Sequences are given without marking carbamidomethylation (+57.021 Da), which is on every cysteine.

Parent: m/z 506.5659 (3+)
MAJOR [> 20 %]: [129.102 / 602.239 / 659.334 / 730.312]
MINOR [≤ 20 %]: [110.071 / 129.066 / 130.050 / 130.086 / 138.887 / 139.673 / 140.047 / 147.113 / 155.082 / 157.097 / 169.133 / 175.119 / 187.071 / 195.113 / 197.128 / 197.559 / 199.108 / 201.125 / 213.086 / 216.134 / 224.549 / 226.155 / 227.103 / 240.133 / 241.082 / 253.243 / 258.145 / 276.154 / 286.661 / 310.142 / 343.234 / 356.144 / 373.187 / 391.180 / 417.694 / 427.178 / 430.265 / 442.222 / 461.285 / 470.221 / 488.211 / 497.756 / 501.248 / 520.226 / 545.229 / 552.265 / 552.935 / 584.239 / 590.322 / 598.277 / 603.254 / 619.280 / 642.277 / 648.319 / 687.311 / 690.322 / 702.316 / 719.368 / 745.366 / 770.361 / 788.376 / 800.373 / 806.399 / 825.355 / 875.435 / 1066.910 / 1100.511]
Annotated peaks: y1 +K at 147.113, y3 +PV at 343.234, y4 +S at 430.265, y7 +GGD at 659.334, y8 +E at 788.376, b3 +SRE at 373.187, b4 +D at 488.211, b5 +G at 545.229, b7 +GQ at 730.312, y1-H2O at 129.102, y1-NH3 at 130.086, y8-H2O at 770.361, b6-H2O at 584.239, a7 at 702.316
ID: SREDGGQEGGDSPVK [secure, 99%]
Formula: C59H96N20O27 | Mass error: +0.3 ppm | Matched intensity: 46% | Order not fixed by the main ion series: S1-E3, G6-Q7, G9-D11, P13-V14

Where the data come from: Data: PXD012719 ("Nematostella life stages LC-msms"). Organism(s): Nematostella vectensis. For digestion, trypsin was used. Instrument of acquisition: Q Exactive. Processing: isotope clusters collapsed and converted to charge 1; other peaks left as measured.